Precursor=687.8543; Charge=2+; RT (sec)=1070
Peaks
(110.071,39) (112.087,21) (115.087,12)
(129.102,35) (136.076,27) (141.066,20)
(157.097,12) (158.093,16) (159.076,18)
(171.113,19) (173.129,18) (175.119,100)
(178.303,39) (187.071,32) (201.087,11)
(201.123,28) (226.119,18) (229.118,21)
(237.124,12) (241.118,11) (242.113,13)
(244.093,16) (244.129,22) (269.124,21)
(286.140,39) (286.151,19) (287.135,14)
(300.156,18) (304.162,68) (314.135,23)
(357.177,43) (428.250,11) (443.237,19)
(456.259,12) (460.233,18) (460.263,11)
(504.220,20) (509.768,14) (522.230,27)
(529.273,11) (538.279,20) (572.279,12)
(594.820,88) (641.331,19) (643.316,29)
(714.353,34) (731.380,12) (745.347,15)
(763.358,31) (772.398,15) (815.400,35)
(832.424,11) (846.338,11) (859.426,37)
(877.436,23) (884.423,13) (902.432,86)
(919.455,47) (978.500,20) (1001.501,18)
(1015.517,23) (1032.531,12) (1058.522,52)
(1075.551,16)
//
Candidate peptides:
1. ADLGVSTAAERER [confident, 99%]
Cleavages seen: 9 of 12
Observed mass: 1373.694 Da
Fragment matches: y1 = 175.119, y2 = 304.162, y3 = 460.263, y6 = 731.380, y7 = 832.424, y8 = 919.455, y8^2 = 460.233, y9^2 = 509.768, y10 = 1075.551, y10^2 = 538.279, y11^2 = 594.820, b2 = 187.071, b3 = 300.156, b4 = 357.177, y1-17 = 158.093, y2-18 = 286.151, y2-17 = 287.135, y3-17 = 443.237, y4-17 = 572.279, y5-17 = 643.316, y6-17 = 714.353, y7-17 = 815.400, y8-17 = 902.432, y9-17 = 1001.501, y10-17 = 1058.522, y10-18^2 = 529.273, a2 = 159.076, int GV-28 = 129.102, int GV = 157.097, int LG = 171.113, int AE = 201.087, int DL-28 = 201.123, int GVS-18 = 226.119, int DL = 229.118, int GVS = 244.129, int DLG = 286.140, immonium R-17 = 112.087

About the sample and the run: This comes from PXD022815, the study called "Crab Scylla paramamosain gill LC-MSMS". In terms of species, the sample is from Scylla paramamosain. The protease here was trypsin. The measurements used Orbitrap Fusion Lumos as the mass spectrometer and HCD for fragmentation.